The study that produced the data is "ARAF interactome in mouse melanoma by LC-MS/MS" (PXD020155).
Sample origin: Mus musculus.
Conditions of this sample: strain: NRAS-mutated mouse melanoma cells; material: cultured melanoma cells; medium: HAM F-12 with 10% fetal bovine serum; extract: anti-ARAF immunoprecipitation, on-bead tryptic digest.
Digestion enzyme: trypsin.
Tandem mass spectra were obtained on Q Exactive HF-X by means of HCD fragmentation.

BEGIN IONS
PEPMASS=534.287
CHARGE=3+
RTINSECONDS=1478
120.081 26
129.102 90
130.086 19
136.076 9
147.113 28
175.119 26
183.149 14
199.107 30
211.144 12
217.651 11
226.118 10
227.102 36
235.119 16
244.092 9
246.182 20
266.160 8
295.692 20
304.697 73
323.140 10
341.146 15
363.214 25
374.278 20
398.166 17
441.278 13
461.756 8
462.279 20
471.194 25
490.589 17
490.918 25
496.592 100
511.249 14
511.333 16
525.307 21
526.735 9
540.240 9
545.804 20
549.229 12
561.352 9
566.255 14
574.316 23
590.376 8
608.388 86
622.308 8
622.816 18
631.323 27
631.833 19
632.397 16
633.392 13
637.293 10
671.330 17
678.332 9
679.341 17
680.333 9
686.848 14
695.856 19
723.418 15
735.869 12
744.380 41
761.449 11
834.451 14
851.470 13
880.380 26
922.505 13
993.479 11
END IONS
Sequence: IPENGPAAQDPHKVK, probability 99%
PTMs: none
Molecular formula: C70H113N21O22
Calculated mass: 1599.8369 Da
Share of listed intensity explained: 72%
Bond coverage: 13 of 14
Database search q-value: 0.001
Specificity: one end was not made by the enzyme
Order taken from the database: P6-A7
Peak labels: {"y1": 147.113, "y2": 246.182, "y3": 374.278, "y4": 511.333, "y5": 608.388, "y5 2+": 304.697, "y6": 723.418, "y7": 851.470, "y8": 922.505, "y8 2+": 461.756, "y10 2+": 545.804, "y11 2+": 574.316, "y12 2+": 631.323, "y13 2+": 695.856, "y14 2+": 744.380, "y14 3+": 496.592, "b2": 211.144, "b5": 511.249, "b7": 679.341, "b10": 993.479, "b13 2+": 678.332, "y1-H2O": 129.102, "y1-NH3": 130.086, "y7-NH3": 834.451, "y12-NH3 2+": 622.816, "y13-H2O 2+": 686.848, "y14-NH3 2+": 735.869, "a2": 183.149, "internal-PE-CO": 199.107, "internal-GPA": 226.118, "internal-PE": 227.102, "internal-PH": 235.119, "internal-EN": 244.092, "internal-HK": 266.160, "internal-PEN": 341.146, "internal-PHK": 363.214, "internal-PENG": 398.166, "internal-PHKV": 462.279, "internal-PENGPA": 566.255}